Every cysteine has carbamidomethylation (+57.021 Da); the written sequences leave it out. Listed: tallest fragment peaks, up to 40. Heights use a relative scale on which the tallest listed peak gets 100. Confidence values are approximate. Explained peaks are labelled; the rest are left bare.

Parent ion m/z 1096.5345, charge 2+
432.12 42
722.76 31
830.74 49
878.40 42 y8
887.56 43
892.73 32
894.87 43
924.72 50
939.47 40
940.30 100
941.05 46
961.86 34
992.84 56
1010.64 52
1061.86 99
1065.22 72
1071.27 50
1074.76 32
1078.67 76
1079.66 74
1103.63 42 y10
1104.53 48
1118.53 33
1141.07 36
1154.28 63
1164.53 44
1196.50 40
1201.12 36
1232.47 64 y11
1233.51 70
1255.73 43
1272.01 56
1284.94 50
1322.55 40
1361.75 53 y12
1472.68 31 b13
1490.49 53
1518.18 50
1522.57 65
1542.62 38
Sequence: LFSELIQEEPQSASAWSNR 90%
Chemical formula: C96H146N26O33
Monoisotopic mass: 2191.0546 Da
Mass error: -0.1 ppm
Bonds covered: 5 of 18
Species: Ceratopteris richardii
Order not shown by the fragments: L1-Q7, P10-Q11, S12-A13, S14-R19

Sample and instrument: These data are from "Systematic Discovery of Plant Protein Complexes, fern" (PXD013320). The biological material was derived from Ceratopteris richardii. Recorded for this sample: run type: fraction series; material: frond extract; extract: native extract, size exclusion chromatography. Protease: trypsin. Spectra were acquired on Orbitrap Fusion. The fragment scans are low resolution (about ±0.5 m/z).